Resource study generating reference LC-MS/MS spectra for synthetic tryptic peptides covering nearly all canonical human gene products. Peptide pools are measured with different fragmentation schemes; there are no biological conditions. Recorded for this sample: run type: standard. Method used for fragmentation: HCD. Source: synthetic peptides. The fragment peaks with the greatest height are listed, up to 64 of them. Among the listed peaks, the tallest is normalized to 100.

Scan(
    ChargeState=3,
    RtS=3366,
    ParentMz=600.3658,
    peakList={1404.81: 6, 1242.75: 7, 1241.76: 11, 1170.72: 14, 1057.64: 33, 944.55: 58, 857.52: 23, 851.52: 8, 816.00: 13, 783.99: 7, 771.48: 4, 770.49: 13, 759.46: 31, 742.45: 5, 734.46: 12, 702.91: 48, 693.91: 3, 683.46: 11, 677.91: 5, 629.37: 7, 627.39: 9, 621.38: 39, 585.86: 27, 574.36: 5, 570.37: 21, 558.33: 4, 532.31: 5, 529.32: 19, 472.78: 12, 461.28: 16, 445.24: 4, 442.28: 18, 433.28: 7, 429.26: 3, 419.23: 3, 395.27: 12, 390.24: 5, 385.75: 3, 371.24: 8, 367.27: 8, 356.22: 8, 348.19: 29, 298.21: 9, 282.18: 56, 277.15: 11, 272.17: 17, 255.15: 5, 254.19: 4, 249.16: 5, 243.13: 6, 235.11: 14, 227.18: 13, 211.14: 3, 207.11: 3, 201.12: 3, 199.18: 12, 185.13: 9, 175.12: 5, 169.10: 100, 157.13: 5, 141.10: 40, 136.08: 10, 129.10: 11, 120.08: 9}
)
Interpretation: PAILYALLSSSLKAVPR (confident, 99%)
PTMs: none
Calculated monoisotopic mass: 1798.0717 Da
Error: +2.2 ppm
Intensity explained: 89%
Identified fragments:
  175.12 y1
  272.17 y2
  371.24 y3
  442.28 y4
  570.37 y5
  683.46 y6
  770.49 y7
  385.75 y7++
  857.52 y8
  429.26 y8++
  944.55 y9
  472.78 y9++
  1057.64 y10
  529.32 y10++
  1170.72 y11
  585.86 y11++
  1241.76 y12
  621.38 y12++
  1404.81 y13
  702.91 y13++
  759.46 y14++
  816.00 y15++
  851.52 y16++
  169.10 b2
  282.18 b3
  395.27 b4
  558.33 b5
  629.37 b6
  742.45 b7
  255.15 y2-NH3
  693.91 y13-H2O++
  141.10 a2
  254.19 a3
  367.27 a4
  157.13 int AI-CO
  185.13 int AI
  199.18 int IL-CO
  201.12 int LS
  207.11 int YA-CO
  227.18 int IL
  235.11 int YA
  249.16 int LY-CO
  277.15 int LY
  298.21 int AIL
  348.19 int LYA
  390.24 int ILY
  461.28 int AILY
  136.08 imm(Y)